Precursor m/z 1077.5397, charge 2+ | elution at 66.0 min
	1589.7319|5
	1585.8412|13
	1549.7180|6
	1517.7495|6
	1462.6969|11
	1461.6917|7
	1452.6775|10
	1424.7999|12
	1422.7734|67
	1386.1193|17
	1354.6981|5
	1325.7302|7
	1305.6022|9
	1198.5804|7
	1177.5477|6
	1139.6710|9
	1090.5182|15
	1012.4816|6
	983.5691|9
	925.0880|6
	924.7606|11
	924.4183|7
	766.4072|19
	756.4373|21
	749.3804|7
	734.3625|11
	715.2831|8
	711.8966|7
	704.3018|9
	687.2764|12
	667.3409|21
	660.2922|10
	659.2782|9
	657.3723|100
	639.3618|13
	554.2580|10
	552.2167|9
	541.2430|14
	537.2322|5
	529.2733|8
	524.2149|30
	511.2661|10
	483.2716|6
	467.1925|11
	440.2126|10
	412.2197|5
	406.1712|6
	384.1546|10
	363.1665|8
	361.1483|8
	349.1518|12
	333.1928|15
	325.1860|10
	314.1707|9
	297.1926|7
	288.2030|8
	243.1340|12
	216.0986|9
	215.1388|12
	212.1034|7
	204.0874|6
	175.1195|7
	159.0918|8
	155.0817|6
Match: YGQGYYPGEGVNIVPGGLWK, probability 99%
Modified residues: none
Theoretical neutral mass: 2153.0582 Da
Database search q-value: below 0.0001
Measured neutral mass: 2153.065 Da
Order not fixed by the main ion series: Y1-Q3, G8-E9, G10-V11, N12-I13, P15-L18, W19-K20
Annotation: 657.3723 = y6+, 1422.7734 = y14+, 756.4373 = y7+, 333.1928 = y2+, 1585.8412 = y15+, 349.1518 = b3+, 554.2580 = PGEGVN internal, 384.1546 = GYY internal, 440.2126 = PGEGV internal, 325.1860 = PGGL internal, 511.2661 = PGGLW internal, 983.5691 = y9+, 552.2167 = b5-NH3+, 1139.6710 = y11+, 715.2831 = b6-NH3+, 159.0918 = imm. W, 1325.7302 = y13+, 212.1034 = PGG internal, 711.8966 = y14++, 406.1712 = b4+

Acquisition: Apparently 1 µg total protein injected on a Q Exactive with a 12 cm column at room temperature; acetic acid may have been used in extraction. Peptides were generated by digestion with trypsin. How were the ions fragmented? By HCD.